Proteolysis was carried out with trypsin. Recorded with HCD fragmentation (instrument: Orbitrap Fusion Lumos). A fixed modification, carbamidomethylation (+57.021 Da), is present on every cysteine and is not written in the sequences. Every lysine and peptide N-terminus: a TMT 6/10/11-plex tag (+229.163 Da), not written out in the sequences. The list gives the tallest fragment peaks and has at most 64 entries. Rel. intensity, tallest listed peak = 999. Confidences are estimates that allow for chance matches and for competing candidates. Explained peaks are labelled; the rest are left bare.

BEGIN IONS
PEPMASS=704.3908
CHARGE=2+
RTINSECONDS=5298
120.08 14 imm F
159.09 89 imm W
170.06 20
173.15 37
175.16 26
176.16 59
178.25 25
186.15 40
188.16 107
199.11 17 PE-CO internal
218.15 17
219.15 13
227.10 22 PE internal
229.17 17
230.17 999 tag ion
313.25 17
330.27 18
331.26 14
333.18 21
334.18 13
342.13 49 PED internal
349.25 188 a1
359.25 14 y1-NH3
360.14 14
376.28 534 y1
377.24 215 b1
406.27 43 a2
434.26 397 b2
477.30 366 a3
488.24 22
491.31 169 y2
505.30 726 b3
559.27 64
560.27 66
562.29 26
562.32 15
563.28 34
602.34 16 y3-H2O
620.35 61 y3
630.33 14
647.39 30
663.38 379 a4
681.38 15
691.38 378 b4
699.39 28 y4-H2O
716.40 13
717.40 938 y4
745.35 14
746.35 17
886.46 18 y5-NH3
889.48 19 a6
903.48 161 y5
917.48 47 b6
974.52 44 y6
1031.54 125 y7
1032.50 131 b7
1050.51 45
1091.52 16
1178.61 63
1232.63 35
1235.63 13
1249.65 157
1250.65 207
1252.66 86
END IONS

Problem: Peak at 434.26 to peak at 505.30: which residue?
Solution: The distance between the peaks is 71.04, which fits the residue mass of alanine (A), 71.04.

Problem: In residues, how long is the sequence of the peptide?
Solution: Peptide length = 8 residues.

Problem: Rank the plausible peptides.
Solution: FGAWPEDK
Match confidence: 0.99

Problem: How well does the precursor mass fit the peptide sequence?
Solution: Theoretical m/z 704.3873; mass error +5.0 ppm.